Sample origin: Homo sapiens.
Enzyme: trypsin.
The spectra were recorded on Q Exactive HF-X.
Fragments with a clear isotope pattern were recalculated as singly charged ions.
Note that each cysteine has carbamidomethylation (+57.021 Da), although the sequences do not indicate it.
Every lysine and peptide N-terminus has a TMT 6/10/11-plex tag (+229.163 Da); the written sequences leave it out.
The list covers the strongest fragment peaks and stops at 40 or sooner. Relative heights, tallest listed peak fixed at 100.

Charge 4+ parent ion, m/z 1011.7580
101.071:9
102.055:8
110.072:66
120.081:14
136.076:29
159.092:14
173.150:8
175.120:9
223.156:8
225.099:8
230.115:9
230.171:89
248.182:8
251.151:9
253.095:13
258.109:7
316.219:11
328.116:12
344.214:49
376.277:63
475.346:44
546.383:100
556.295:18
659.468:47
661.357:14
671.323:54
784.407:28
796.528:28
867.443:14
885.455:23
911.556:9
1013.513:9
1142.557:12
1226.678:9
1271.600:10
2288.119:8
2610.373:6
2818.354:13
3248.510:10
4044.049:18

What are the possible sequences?
NPDDITQEEYGEFYKSLTNDWEDHLAVK - 99%

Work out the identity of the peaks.
101.071 [immonium Q], 102.055 [immonium E], 110.072 [immonium H], 120.081 [immonium F], 136.076 [immonium Y], 159.092 [immonium W], 223.156 [internal HL-CO], 225.099 [internal DH-CO], 230.115 [internal TQ], 230.171 [cleaved tag], 251.151 [internal HL], 253.095 [internal DH], 258.109 [internal QE], 316.219 [a1], 328.116 [internal PDD], 344.214 [b1], 376.277 [y1], 475.346 [y2], 546.383 [y3], 556.295 [b3], 659.468 [y4], 671.323 [b4], 784.407 [b5], 796.528 [y5], 867.443 [b6-H2O], 885.455 [b6], 911.556 [y6], 1013.513 [b7], 1142.557 [b8], 1226.678 [y8], 1271.600 [b9], 2288.119 [b15], 2610.373 [y18], 2818.354 [b20], 3248.510 [b23], 4044.049 [precursor]

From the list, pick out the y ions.
y1, y2, y3, y4, y5, y6, y8 and y18.